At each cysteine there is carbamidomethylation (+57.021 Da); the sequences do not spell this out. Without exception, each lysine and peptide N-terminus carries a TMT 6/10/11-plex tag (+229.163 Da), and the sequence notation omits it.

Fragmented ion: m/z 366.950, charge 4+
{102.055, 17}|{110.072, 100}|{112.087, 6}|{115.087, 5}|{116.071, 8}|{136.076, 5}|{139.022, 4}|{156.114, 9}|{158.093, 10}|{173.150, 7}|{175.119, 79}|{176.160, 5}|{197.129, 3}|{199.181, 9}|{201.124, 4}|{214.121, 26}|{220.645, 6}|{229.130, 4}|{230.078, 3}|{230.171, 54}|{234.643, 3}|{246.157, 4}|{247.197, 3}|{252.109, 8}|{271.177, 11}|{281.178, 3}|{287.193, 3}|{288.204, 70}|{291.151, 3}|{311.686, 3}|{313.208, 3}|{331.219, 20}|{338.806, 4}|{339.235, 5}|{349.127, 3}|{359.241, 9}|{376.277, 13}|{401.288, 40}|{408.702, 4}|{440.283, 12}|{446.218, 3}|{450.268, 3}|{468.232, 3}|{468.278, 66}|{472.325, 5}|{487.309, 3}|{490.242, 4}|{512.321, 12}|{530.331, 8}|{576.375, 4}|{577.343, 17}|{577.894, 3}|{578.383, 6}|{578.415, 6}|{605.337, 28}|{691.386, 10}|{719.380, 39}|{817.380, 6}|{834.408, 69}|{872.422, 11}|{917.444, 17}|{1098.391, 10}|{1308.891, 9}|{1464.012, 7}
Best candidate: THHNDTELIR (prob. 0.99)
Modifications: only the fixed ones
Molecular formula: C59[13C]4H102N19[15N]O20
Calculated mass: 1463.7684 Da
Intensity explained: 76%
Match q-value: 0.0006
From protein: GMP synthase [glutamine-hydrolyzing] (GMPS, P49915)
Residues: 390-399
Organism: Homo sapiens
Order not shown by the fragments: none
Peak labels:
175.119: y1
288.204: y2
401.288: y3
530.331: y4
331.219: b1
468.278: b2
234.643: b2^2+
605.337: b3
719.380: b4
834.408: b5
468.232: b6^2+
158.093: y1-17
271.177: y2-17
512.321: y4-18
450.268: b2-18
817.380: b5-17
408.702: b5-18^2+
917.444: b6-18
440.283: a2
577.343: a3
691.386: a4
230.078: internal ND
252.109: internal HN
102.055: E immonium
110.072: H immonium
112.087: R-17 immonium
230.171: intact tag

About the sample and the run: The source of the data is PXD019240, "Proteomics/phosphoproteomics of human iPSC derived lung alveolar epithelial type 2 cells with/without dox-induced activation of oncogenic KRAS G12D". Origin (species): Homo sapiens. Conditions of this sample: strain: iPSC line with NKX2-1 GFP and SFTPC tdTomato reporters; material: iPSC-derived alveolar epithelial type 2 cells; genotype: doxycycline-inducible KRAS G12D in AAVS1; extract: whole proteome; tmt mix: doxycycline vs vehicle. The digesting enzyme was trypsin. Data were collected on Q Exactive HF-X. Processing: isotope clusters collapsed and converted to charge 1; other peaks left as measured.